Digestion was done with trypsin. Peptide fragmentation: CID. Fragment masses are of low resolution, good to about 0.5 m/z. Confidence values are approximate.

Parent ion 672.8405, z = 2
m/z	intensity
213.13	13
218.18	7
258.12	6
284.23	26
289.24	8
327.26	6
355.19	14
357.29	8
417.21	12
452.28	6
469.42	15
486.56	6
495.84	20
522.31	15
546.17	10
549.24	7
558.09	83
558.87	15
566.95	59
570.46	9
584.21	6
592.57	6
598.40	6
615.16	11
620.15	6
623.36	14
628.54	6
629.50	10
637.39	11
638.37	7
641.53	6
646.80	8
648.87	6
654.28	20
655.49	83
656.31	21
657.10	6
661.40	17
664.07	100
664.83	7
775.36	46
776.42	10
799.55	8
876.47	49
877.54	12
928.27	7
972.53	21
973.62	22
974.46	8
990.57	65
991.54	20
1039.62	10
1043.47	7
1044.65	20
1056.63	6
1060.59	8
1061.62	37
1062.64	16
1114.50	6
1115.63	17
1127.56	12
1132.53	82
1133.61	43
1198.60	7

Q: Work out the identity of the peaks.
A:
213.13	b2
218.18	y2
284.23	b3
289.24	y3
327.26	a4
355.19	b4
417.21	y5
452.28	b5-NH3
469.42	b5
495.84	y10++
546.17	y6
566.95	y12++
570.46	b6
623.36	y13++
661.40	y7
664.07	parent-H2O++
775.36	y8
776.42	y8 M+1
799.55	b8
876.47	y9
877.54	y9 M+1
972.53	y10-H2O
990.57	y10
991.54	y10 M+1
1039.62	b11-NH3
1043.47	y11-H2O
1056.63	b11
1061.62	y11
1062.64	y11 M+1
1114.50	y12-H2O
1115.63	y12-NH3
1127.56	b12
1132.53	y12
1133.61	y12 M+1
1198.60	b13

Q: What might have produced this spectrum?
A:
1. VIAANTNDEGAAAK - confident, 99%

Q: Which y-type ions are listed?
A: y2, y3, y5, y6, y7, y8, y9, y10, y11, y12 and y13.